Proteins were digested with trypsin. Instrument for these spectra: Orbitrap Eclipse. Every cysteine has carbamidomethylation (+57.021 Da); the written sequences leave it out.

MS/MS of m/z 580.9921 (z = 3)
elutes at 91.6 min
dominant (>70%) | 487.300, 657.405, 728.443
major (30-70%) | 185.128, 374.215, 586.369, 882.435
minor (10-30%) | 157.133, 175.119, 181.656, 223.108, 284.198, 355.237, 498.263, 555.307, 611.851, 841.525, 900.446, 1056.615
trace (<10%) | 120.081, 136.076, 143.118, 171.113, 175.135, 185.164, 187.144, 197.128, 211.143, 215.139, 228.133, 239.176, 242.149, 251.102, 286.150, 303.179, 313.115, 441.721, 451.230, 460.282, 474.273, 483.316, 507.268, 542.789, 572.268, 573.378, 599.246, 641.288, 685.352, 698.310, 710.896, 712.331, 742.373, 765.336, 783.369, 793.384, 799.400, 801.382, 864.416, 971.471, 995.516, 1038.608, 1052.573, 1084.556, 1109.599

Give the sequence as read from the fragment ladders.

Given a precursor m/z of 580.9921 and a charge of 3+, the neutral mass equals 1739.954 Da.

y series, reading in from the C-terminus, initial value water plus a proton (19.018):
y1 175.119: +156.101 = R
y2 303.179: +128.060 = Q
y3 374.215: +71.036 = A
y4 487.300: +113.085 = L/I
y5 586.369: +99.069 = V
y6 657.405: +71.036 = A
y7 728.443: +71.038 = A
y8 841.525: +113.082 = L/I
y? 1056.615: +215.090 = a gap that could be N + T, or Q + S
What is left from the last y ion to MH+: 684.35 = a stretch that the mass alone does not identify

b series, reading in from the N-terminus, initial value a proton (1.007):
b2 185.128: +184.121 = a gap that could be A + L/I
b3 284.198: +99.070 = V
b4 355.237: +71.039 = A
b? 685.352: +330.115 = a stretch that the mass alone does not identify
b? 742.373: +57.021 = G
b? 799.400: +57.027 = G
b? 900.446: +101.046 = T
b? 1084.556: +184.110 = a gap that could be A + L/I

Combined: <gap 184.121>VA<gap 330.115>GGTLAAVLAQR. These steps give only the mass of each gap. L = Leu or Ile.

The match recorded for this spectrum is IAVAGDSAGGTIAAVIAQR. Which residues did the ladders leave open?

IA accounts for the 184.121 gap (calc. 184.121).
GDSA accounts for the 330.115 gap (calc. 330.118).
Peptide mass: 1739.953 Da (calculated).

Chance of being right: 99%
Peak assignments:
internal AV-28: 143.118
a2: 157.133
internal AV: 171.113
y1: 175.119
b2: 185.128
internal TI-28: 187.144
internal TI-18: 197.128
internal TI: 215.139
internal VAG: 228.133
internal AVA: 242.149
b3: 284.198
y2-17: 286.150
y2: 303.179
b4: 355.237
y3: 374.215
y4: 487.300
y5: 586.369
y6: 657.405
b8: 685.352
y7: 728.443
b9: 742.373
b10: 799.400
y8: 841.525
b11-18: 882.435
b11: 900.446
b12-18: 995.516
y11-18: 1038.608
y11: 1056.615
b13: 1084.556